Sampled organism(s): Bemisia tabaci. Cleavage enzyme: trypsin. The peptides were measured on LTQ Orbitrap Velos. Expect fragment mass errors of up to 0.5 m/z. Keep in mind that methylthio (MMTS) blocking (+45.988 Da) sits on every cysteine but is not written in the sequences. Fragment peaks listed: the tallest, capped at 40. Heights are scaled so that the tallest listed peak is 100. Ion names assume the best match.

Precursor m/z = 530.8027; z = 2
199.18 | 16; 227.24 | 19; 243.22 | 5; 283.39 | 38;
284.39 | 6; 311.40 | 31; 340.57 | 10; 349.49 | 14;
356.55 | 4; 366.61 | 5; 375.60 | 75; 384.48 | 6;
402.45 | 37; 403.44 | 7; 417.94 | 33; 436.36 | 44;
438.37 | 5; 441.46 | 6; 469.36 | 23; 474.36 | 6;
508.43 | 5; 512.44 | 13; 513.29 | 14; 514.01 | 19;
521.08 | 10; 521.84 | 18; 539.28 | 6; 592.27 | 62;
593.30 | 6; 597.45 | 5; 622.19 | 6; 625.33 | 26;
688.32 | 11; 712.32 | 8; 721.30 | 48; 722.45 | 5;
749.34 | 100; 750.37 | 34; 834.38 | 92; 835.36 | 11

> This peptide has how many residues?
10 residues.

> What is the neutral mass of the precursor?
1059.591 Da; that is (m/z − 1.00728) times 2.

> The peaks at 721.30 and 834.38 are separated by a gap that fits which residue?
Observed 113.08, residue mass 113.08, matched to leucine or isoleucine (L/I).

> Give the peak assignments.
y3 +SSR at 349.49, y4 +S at 436.36, y6 +GV at 592.27, y7 +E at 721.30, y8 +L at 834.38, y8²⁺ at 417.94, y9²⁺ +L at 474.36, b2 +LL at 227.24, b4 +LE at 469.36, b6 +GV at 625.33, b7 +S at 712.32, b5-H2O at 508.43, a2 at 199.18, a4 at 441.46, a6 at 597.45, precursor-H2O²⁺ at 521.84, y6 iso1 at 593.30, y7 iso1 at 722.45, y8 iso1 at 835.36

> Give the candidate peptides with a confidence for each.
1. LLLEGVSSSR | 99%

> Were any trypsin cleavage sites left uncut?
Missed cleavages: none.

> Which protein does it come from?
Endophilin-B1 (BEMITA_LOCUS12665, A0A9P0ALI5), residues 220 to 229.